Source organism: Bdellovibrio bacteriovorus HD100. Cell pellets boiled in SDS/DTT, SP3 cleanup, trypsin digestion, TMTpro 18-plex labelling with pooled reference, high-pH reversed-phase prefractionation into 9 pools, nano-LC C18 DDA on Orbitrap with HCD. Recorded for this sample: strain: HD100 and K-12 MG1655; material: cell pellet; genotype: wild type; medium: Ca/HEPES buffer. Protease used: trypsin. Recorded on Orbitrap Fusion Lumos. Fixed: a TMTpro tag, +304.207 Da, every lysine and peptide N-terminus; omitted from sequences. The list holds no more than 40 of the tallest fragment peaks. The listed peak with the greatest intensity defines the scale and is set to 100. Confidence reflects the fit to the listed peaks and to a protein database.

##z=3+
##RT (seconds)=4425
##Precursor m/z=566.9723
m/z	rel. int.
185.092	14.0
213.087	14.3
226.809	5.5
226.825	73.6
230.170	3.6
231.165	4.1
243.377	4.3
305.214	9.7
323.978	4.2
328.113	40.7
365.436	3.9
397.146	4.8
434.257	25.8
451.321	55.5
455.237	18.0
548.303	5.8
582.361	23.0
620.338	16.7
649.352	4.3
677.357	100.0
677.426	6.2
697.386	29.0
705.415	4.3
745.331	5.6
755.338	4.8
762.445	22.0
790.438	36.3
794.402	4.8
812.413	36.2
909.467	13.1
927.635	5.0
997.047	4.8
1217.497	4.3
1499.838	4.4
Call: EWGLPDDMK (confidence 99%)
Formula: C64[13C]14H121N13[15N]4O22S | Calculated mass: 1697.8944 Da | Backbone bonds with an ion: 8 of 8 | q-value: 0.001 | Source protein: Probable periplasmic serine endoprotease DegP-like (algY, Q6MJH7) | Position in protein: 403-411 | Organism: Bdellovibrio bacteriovorus | Stretches of unproven order: none
Identified fragments:
677.36: b3
451.32: y1
328.11: internal-PDD
790.44: b4
812.41: y4
697.39: y3
434.26: b1
582.36: y2
762.45: a4
455.24: y5 2+
620.34: b2
213.09: internal-PD
185.09: internal-PD-CO
909.47: y5
305.21: tag ion
794.40: y4-H2O